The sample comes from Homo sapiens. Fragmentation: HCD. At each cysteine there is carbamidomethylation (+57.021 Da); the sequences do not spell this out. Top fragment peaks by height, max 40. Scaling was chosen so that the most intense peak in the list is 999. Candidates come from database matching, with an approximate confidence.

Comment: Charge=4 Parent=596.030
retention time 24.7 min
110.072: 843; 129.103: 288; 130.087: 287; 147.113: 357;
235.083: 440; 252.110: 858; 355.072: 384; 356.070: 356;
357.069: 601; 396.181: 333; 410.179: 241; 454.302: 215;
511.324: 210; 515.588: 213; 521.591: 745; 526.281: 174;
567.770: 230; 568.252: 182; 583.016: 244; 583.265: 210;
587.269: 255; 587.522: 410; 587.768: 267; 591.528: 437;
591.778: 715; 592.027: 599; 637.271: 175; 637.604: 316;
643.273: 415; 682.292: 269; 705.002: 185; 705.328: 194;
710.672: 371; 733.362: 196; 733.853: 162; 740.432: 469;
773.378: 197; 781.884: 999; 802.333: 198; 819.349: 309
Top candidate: NHTNGTGHPGNQDSSHTQGPPLK - 0.90
Mods: none | Calculated mass: 2380.0904 Da | Matched intensity: 65% | Backbone bonds with an ion: 9 of 22 | Taxon: Homo sapiens
Assignments:
110.072: 843 [H immonium]; 129.103: 288 [y1-H2O]; 130.087: 287 [y1-NH3]; 147.113: 357 [y1];
235.083: 440 [b2-NH3]; 252.110: 858 [b2]; 355.072: 384 [none]; 356.070: 356 [none];
357.069: 601 [none]; 396.181: 333 [none]; 410.179: 241 [b8²⁺]; 454.302: 215 [y4];
511.324: 210 [y5]; 515.588: 213 [none]; 521.591: 745 [y15³⁺]; 526.281: 174 [y10²⁺];
567.770: 230 [none]; 568.252: 182 [none]; 583.016: 244 [none]; 583.265: 210 [none];
587.269: 255 [none]; 587.522: 410 [none]; 587.768: 267 [none]; 591.528: 437 [parent-H2O⁴⁺];
591.778: 715 [parent-NH3⁴⁺]; 592.027: 599 [parent-NH3⁴⁺ isotope]; 637.271: 175 [none]; 637.604: 316 [none];
643.273: 415 [b19³⁺]; 682.292: 269 [b7]; 705.002: 185 [none]; 705.328: 194 [none];
710.672: 371 [y21³⁺]; 733.362: 196 [y14²⁺]; 733.853: 162 [none]; 740.432: 469 [y7];
773.378: 197 [none]; 781.884: 999 [y15²⁺]; 802.333: 198 [none]; 819.349: 309 [b8]